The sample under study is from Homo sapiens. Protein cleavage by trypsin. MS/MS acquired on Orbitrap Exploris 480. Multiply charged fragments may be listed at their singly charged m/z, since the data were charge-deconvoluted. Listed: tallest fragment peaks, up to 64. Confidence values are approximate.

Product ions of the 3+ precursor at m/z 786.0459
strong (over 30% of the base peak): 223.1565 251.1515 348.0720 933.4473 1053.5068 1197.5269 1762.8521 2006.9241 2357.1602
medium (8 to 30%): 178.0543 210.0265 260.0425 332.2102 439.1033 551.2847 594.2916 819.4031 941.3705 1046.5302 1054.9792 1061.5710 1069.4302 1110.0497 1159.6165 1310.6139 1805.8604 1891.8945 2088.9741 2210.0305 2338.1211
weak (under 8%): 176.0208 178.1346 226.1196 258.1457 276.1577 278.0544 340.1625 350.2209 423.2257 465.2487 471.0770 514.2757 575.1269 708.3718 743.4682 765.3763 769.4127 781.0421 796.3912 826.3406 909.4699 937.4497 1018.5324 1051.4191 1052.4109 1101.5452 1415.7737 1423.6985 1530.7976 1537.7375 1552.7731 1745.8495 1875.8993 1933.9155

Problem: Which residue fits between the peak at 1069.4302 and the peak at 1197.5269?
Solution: A residue mass of 128.0950, that of lysine (K), matches the observed gap of 128.0967.

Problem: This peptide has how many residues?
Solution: It has 19 residues.

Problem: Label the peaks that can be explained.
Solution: 276.1577: y2+ +EK; 423.2257: y3+ +F; 551.2847: y4+ +Q; 826.3406: y6+ +C(+57.02)D; 941.3705: y7+ +N(+0.98); 1069.4302: y8+ +Q; 1197.5269: y9+ +K; 1310.6139: y10+ +I; 1423.6985: y11+ +L; 1537.7375: y12+ +N; 1762.8521: y14+ +PQ; 1891.8945: y15+ +E; 2006.9241: y16+ +D; 1053.5068: y17++ +V; 1110.0497: y18++ +L; 251.1515: b2+ +HL; 350.2209: b3+ +V; 465.2487: b4+ +D; 594.2916: b5+ +E; 819.4031: b7+ +PQ; 933.4473: b8+ +N; 1046.5302: b9+ +L; 1159.6165: b10+ +I; 1415.7737: b12+ +KQ; 1530.7976: b13+ +N(+0.98); 1805.8604: b15+ +C(+57.02)D; 1933.9155: b16+ +Q; 2210.0305: b18+ +FE; 258.1457: y2-H2O+; 1051.4191: y8-H2O+; 1052.4109: y8-NH3+; 937.4497: y15-H2O++; 2088.9741: y17-NH3+; 332.2102: b3-H2O+; 223.1565: a2+; 1018.5324: a9+; 226.1196: internal PQ; 340.1625: internal PQN

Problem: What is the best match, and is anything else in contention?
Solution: {"HLVDEPQNLIKQN(+0.98)C(+57.02)DQFEK": 0.99}

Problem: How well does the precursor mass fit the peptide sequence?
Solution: The mass error is -0.3 ppm, as the calculated m/z is 786.0461.

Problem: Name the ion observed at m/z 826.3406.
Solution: Peak at m/z 826.3406, assigned y6+: the last 6 residues (CDQFEK), charge 1+.